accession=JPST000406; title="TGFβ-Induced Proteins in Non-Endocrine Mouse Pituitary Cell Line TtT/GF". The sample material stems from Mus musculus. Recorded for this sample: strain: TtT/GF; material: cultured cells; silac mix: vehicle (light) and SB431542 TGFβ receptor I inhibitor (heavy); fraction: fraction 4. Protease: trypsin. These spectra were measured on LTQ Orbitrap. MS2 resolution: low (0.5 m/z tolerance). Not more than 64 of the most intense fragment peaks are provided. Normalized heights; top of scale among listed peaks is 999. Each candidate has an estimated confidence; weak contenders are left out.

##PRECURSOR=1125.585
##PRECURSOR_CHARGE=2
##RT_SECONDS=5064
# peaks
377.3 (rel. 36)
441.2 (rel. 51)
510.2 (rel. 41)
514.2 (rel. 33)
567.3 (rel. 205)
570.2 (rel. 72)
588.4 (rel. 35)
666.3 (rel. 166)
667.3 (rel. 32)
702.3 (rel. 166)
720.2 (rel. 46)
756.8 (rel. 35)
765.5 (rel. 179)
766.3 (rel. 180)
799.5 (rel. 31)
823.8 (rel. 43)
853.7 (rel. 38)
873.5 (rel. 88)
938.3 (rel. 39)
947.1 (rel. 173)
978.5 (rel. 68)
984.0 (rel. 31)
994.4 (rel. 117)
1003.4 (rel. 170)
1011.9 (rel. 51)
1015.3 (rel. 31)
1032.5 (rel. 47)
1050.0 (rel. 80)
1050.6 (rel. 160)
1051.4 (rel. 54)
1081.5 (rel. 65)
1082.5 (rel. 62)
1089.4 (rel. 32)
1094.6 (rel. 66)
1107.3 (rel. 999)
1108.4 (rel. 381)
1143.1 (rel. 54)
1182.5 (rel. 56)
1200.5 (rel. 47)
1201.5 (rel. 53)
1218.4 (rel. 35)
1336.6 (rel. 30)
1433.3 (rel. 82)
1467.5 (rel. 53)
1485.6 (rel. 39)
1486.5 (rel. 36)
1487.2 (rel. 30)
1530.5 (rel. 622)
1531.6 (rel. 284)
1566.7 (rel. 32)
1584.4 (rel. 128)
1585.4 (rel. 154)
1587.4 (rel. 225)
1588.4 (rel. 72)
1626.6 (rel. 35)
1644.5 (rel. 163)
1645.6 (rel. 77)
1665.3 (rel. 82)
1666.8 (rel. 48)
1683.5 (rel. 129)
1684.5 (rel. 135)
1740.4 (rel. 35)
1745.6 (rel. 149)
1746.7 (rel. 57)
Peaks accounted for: 510.2 (y4) | 567.3 (y5) | 666.3 (y6) | 1107.3 (y11) | 1433.3 (y14) | 1530.5 (y15) | 766.3 (y15(2+)) | 1587.4 (y16) | 1644.5 (y17) | 1745.6 (y18) | 873.5 (y18(2+)) | 947.1 (y19(2+)) | 1003.4 (y20(2+)) | 720.2 (b7) | 1015.3 (b10) | 1200.5 (b12) | 1485.6 (b15) | 1584.4 (b16) | 1683.5 (b17) | 1740.4 (b18) | 1089.4 (y11-H2O) | 1218.4 (y12-NH3) | 1626.6 (y17-H2O) | 994.4 (y20-H2O(2+)) | 702.3 (b7-H2O) | 1182.5 (b12-H2O) | 1467.5 (b15-H2O) | 1666.8 (b17-NH3) | 667.3 (y6 M+1) | 1108.4 (y11 M+1) | 1486.5 (b15 M+1) | 1531.6 (y15 M+1) | 1585.4 (b16 M+1) | 1588.4 (y16 M+1) | 1645.6 (y17 M+1) | 1684.5 (b17 M+1) | 1746.7 (y18 M+1)
Proposed peptides:
#1 IMLFTGGPPTQGPGMVVGDELK(+6) - almost certain
Modified residues: a heavy SILAC label on K22 | Theoretical neutral mass: 2249.1531 Da | Share of listed intensity explained: 78% | Residues whose order the peaks leave open: I1-M2, P9-T10, P13-M15, D19-K22